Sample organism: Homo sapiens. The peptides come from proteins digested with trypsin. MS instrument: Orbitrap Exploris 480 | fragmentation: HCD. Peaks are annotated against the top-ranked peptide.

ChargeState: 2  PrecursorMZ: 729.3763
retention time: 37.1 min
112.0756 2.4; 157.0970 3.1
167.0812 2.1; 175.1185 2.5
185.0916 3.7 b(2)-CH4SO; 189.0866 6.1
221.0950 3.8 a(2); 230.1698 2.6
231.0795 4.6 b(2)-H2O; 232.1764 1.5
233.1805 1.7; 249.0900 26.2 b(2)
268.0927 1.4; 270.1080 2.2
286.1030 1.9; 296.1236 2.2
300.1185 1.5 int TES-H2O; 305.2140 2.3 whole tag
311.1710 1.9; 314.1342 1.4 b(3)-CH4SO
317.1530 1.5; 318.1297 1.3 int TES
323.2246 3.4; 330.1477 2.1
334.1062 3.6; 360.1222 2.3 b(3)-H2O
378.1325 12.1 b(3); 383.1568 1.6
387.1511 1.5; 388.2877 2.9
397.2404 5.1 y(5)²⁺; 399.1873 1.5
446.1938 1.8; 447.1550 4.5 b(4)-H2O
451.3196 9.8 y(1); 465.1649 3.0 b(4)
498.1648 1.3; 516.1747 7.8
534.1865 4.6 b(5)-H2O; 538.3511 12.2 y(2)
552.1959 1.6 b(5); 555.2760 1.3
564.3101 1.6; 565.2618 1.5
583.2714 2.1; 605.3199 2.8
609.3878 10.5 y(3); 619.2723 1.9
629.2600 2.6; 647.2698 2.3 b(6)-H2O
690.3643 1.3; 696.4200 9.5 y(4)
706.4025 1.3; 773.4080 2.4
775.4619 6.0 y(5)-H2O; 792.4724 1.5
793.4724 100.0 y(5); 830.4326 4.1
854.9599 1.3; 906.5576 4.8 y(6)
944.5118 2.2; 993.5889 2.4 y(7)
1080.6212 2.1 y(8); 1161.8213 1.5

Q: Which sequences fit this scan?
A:
#1 M[+15.9949]TESSLPSASK[+304.2071] - 99%